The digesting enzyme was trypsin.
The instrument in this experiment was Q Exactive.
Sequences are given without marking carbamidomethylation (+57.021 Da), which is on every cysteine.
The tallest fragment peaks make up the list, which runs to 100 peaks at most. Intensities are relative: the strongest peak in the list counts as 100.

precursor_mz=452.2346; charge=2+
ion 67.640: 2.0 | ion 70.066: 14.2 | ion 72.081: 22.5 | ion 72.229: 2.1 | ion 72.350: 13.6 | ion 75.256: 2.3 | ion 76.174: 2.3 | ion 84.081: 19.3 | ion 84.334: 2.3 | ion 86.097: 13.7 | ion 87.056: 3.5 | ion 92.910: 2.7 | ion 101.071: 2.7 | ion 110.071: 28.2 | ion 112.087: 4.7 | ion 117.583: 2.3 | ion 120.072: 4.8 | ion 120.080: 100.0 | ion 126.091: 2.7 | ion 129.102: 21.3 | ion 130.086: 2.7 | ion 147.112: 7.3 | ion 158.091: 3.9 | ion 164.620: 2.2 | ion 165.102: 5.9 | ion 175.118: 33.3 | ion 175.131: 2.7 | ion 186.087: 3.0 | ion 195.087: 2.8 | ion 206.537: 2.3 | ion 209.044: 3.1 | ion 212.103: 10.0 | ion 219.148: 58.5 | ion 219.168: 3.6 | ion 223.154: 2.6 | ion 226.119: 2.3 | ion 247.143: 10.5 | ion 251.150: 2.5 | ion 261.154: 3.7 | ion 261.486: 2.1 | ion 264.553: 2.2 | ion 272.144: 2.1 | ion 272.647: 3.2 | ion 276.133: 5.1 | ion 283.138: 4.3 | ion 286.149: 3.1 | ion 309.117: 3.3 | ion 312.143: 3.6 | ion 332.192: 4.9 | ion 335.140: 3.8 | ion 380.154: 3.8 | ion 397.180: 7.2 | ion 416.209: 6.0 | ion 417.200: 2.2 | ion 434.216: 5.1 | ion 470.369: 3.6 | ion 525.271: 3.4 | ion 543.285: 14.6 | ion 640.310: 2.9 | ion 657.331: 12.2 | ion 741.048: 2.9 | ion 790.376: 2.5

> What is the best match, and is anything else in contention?
FVNPNANK
Probability correct: 0.99
Other candidates: -

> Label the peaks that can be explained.
70.07 -> P immonium, 72.08 -> V immonium, 84.08 -> K-NH3 immonium, 87.06 -> N immonium, 120.08 -> F immonium, 129.10 -> y1-H2O, 130.09 -> y1-NH3, 147.11 -> y1, 158.09 -> internal NA-CO, 186.09 -> internal NA, 212.10 -> internal NP, 219.15 -> a2, 247.14 -> b2, 261.15 -> y2, 272.14 -> y5(2+), 283.14 -> internal PNA, 332.19 -> y3, 397.18 -> internal NPNA, 543.29 -> y5, 657.33 -> y6

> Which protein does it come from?
FeS cluster assembly protein (iscA, A0A0K2GJ83), residues 101 to 108.

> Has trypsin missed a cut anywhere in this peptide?
It has none.

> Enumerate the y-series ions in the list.
y1, y2, y3, y5 and y6.